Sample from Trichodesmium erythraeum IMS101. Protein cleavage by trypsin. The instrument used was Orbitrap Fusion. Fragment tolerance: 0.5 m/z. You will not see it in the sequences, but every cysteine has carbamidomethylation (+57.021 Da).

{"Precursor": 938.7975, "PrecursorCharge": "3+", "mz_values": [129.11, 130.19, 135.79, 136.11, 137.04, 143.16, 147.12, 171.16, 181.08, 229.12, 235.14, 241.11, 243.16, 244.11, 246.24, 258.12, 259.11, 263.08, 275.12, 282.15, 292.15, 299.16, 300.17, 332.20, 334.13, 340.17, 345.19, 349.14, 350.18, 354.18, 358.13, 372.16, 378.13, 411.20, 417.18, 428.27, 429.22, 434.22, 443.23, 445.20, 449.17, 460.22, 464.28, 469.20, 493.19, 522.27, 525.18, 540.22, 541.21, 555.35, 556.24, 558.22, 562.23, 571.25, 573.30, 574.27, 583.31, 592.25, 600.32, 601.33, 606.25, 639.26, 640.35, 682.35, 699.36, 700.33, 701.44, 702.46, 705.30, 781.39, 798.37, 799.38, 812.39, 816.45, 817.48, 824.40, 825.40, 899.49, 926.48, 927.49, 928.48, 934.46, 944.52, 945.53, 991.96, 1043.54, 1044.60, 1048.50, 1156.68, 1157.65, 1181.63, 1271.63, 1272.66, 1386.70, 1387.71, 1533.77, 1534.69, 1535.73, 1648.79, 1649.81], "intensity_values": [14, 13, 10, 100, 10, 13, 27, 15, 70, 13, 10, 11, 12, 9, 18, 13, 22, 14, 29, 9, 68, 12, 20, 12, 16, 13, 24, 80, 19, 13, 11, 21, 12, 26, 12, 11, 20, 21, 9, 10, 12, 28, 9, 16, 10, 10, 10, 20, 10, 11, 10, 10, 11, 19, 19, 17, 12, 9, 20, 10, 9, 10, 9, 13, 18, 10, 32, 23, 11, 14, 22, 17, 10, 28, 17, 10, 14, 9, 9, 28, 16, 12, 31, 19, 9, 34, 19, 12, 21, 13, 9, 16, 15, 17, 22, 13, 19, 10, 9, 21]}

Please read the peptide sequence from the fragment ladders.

The uncharged mass of the precursor at m/z 938.7975 (3+) is 2813.371 Da.

y series from the C-terminal end, starting value H2O + H+ (19.018):
y1 147.12: +128.10 = K/Q
y2 246.24: +99.12 = V
y3 345.19: +98.95 = V
y4 460.22: +115.03 = D
y5 573.30: +113.08 = L/I
y6 701.44: +128.14 = K/Q
y7 816.45: +115.01 = D
y8 944.52: +128.07 = K/Q
y9 1043.54: +99.02 = V
y10 1156.68: +113.14 = L/I
y11 1271.63: +114.95 = D
y12 1386.70: +115.07 = D
y13 1533.77: +147.07 = F
y14 1648.79: +115.02 = D
Mass difference, last y ion to MH+: 1165.59 = a gap of unknown composition

The b series goes from the N-terminus, and its starting value is a proton (1.007):
b2 292.15: +291.14 = tentatively C(+57.02) + M, or K/Q + Y, order unknown
b3 349.14: +56.99 = G

Between the cleavages of b 349.14 and y 1648.79, by the precursor mass: 817.46 = a gap of unknown composition

So far the sequence reads <gap 291.14>G<gap 817.46>DFDDLV(K/Q)D(K/Q)LDVV(K/Q), with masses in place of the unread parts. Any L could be I.

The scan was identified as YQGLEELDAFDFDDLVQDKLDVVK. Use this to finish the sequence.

YQ accounts for the 291.14 gap (calc. 291.122).
LEELDAF accounts for the 817.46 gap (calc. 817.386).
Calculated mass 2813.365 Da; observed 2813.371 Da.

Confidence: confident
Peak annotations: y1-H2O at 129.11 | imm. Y at 136.11 | y1 at 147.12 | y2-NH3 at 229.12 | y2 at 246.24 | b2-NH3 at 275.12 | b2 at 292.15 | y3 at 345.19 | b3 at 349.14 | b3 13C at 350.18 | a4 at 434.22 | y4-NH3 at 443.23 | b4-NH3 at 445.20 | y4 at 460.22 | y9²⁺ at 522.27 | y5-H2O at 555.35 | y5 at 573.30 | y6 at 701.44 | y7 at 816.45 | y7 13C at 817.48 | y14²⁺ at 825.40 | y8-H2O at 926.48 | y16²⁺ at 934.46 | y8 at 944.52 | y8 13C at 945.53 | y9 at 1043.54 | y9 13C at 1044.60 | y18²⁺ or b18-H2O²⁺ at 1048.50 | y10 at 1156.68 | y10 13C at 1157.65 | y11 at 1271.63 | y11 13C at 1272.66 | y12 at 1386.70 | y13 at 1533.77 | y14 at 1648.79